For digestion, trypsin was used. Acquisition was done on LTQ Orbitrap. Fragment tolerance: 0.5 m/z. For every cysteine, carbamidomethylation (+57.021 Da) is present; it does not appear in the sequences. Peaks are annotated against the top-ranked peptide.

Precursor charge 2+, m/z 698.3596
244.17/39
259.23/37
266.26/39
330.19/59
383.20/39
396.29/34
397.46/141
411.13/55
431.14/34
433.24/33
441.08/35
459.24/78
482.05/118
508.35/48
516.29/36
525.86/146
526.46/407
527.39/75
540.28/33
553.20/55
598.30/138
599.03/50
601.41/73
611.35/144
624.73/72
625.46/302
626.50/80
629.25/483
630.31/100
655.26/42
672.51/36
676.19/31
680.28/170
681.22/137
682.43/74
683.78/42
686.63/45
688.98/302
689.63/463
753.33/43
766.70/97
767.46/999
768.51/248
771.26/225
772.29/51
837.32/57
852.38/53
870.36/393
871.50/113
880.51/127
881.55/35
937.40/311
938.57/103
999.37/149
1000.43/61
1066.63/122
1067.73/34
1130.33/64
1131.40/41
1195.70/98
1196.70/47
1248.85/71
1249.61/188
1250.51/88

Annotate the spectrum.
{"y2": 266.26, "y3": 397.46, "y4": 526.46, "y5": 625.46, "y7": 767.46, "y8": 880.51, "y9": 937.40, "y10": 1066.63, "y11": 1195.70, "y11(2+)": 598.30, "b3": 330.19, "b4": 459.24, "b5": 516.29, "b6": 629.25, "b8": 771.26, "b9": 870.36, "b10": 999.37, "b11": 1130.33, "y4-H2O": 508.35, "b6-H2O": 611.35, "b8-H2O": 753.33, "b9-H2O": 852.38, "a4": 431.14, "precursor-H2O(2+)": 689.63, "y4 M+1": 527.39, "y5 M+1": 626.50, "b6 M+1": 630.31, "y7 M+1": 768.51, "b8 M+1": 772.29, "b9 M+1": 871.50, "y8 M+1": 881.55, "y9 M+1": 938.57, "b10 M+1": 1000.43, "y10 M+1": 1067.73, "b11 M+1": 1131.40, "y11 M+1": 1196.70}

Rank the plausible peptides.
AEEEGIAAVEMLK[Label:13C(6)] [0.99]

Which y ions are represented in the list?
y2, y3, y4, y5, y7, y8, y9, y10 and y11.

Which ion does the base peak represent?
That peak, m/z 767.46, is y7: the last 7 residues (AAVEMLK), charge 1+.

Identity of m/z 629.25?
m/z 629.25 is assigned as b6, that is, the first 6 residues (AEEEGI), charge 1+.

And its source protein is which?
Dihydrolipoyl dehydrogenase, mitochondrial (LPD1, P09624), residues 357 to 369.